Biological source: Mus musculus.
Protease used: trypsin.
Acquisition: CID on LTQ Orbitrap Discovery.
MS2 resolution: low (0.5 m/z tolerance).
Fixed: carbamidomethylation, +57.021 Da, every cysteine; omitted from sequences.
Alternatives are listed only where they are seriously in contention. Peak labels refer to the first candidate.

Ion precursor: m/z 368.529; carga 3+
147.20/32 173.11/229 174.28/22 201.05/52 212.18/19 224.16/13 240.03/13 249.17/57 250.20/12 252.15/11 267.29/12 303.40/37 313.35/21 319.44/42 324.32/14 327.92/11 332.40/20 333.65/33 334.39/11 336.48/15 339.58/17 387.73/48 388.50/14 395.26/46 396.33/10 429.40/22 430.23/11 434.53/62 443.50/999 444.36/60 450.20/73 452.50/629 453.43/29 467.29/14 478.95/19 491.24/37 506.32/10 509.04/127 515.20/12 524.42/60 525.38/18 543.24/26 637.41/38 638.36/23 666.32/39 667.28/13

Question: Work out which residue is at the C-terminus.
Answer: The residue is lysine (K).

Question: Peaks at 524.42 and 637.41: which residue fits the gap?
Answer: The difference is 112.99, which corresponds to leucine or isoleucine (L/I), residue mass 113.08.

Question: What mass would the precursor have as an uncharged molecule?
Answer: It comes to 1102.565 Da, via (m/z − 1.00728) × 3.

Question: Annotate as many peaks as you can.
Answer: 147.20 y1, 173.11 a2, 201.05 b2, 319.44 y5^2+, 387.73 y6^2+, 395.26 y3, 396.33 y3 isotope, 443.50 y7-H2O^2+, 452.50 y7^2+, 509.04 y8^2+, 524.42 y4, 525.38 y4 isotope, 637.41 y5

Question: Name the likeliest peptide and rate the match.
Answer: SLEHLETFK (99%)

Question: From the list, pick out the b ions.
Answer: b2.

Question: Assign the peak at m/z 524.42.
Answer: mz=524.42; ion=y4; description=the last 4 residues (ETFK), charge 1+

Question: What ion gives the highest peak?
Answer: The m/z 443.50 peak is y7-H2O^2+, meaning the last 7 residues (EHLETFK), charge 2+ after loss of water.

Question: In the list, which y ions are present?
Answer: y1, y3, y4, y5, y6, y7 and y8.